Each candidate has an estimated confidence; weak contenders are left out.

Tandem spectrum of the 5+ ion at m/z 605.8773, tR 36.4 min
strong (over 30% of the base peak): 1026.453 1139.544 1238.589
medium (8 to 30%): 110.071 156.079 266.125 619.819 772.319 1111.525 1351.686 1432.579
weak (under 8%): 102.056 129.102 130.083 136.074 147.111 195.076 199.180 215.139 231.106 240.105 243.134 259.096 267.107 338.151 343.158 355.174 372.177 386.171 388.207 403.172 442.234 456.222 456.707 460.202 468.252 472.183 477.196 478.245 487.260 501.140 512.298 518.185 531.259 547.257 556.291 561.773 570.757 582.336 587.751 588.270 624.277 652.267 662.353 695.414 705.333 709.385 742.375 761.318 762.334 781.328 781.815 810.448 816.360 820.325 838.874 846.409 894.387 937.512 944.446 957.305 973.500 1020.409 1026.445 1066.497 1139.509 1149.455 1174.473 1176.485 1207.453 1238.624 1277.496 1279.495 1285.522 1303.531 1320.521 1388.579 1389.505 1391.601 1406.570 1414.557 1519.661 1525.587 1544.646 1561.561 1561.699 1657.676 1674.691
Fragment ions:
- y1, 156.079
- y3, 355.174
- y4, 468.252
- y6, 742.375
- y8, 944.446
- y10, 1174.473
- y10++, 587.751
- y11, 1303.531
- y11++, 652.267
- y12, 1432.579
- y14, 1674.691
- y15++, 894.387
- b2, 266.125
- b4, 460.202
- b9++, 456.222
- b10, 1026.453
- b11, 1139.544
- b12, 1238.589
- b13, 1351.686
- y2-NH3, 267.107
- y3-NH3, 338.151
- y11-H2O, 1285.522
- y12-H2O, 1414.557
- y13-H2O++, 772.319
- y14-NH3, 1657.676
- b8-NH3, 781.328
- int IE-CO, 215.139
- int IE, 243.134
- int IEE, 372.177
- int HHL, 388.207
- E immonium, 102.056
- H immonium, 110.071
Best hit: HQHGSHGGLDIVIIEEEDDSDHHLAQH, probability 99%
Elemental formula: C127H189N41O46
Explained intensity: 56%
Bonds covered: 15 of 26
Specificity: one end was not made by the enzyme
Residues whose order the peaks leave open: H1-Q2, H3-G4, S5-L9, I14-E15, S20-D21, A25-Q26

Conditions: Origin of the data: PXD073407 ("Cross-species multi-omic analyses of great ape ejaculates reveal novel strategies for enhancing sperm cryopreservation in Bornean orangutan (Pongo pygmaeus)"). Species in the dataset: Pan troglodytes and Pongo pygmaeus. Sample details: material: seminal plasma. Digestion protease: trypsin. Spectra from Orbitrap Fusion.